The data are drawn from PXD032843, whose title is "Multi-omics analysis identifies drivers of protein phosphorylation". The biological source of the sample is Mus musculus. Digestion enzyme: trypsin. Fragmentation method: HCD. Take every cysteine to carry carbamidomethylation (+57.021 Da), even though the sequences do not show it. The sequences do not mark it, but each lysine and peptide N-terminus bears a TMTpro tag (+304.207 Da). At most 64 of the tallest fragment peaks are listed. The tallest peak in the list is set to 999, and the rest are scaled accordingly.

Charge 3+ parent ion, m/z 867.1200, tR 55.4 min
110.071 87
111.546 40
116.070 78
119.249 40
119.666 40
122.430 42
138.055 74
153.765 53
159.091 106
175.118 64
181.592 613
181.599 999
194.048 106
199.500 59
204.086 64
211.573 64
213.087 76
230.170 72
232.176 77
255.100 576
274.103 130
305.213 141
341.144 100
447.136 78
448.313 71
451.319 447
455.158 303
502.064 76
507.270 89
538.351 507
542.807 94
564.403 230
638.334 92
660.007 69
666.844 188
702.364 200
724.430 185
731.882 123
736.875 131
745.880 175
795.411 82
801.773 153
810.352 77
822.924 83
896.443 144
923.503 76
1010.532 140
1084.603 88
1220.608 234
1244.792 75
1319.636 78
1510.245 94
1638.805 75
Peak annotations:
451.32	y1
564.40	y2
923.50	y5
1010.53	y6
507.27	b6++
638.33	b8++
666.84	b9++
702.36	b10++
745.88	b11++
795.41	b12++
896.44	b14++
736.88	b11-H2O++
447.14	SDED internal
305.21	whole tag
Putative peptide: SQRYSSVYGASVSDEDLK - 99%
PTMs: only the fixed ones
Elemental formula: C100[13C]14H181N25[15N]4O39
Theoretical neutral mass: 2598.3423 Da
Precursor error: -1.6 ppm
Bond coverage: 10 of 17
Source protein: MICOS complex subunit Mic19 (Chchd3, Q9CRB9)
Protein positions: 46-63
Protein's organism: Mus musculus
Precursor neutral mass: 2598.338 Da
Order not shown by the fragments: S1-S6, V7-Y8, E15-D16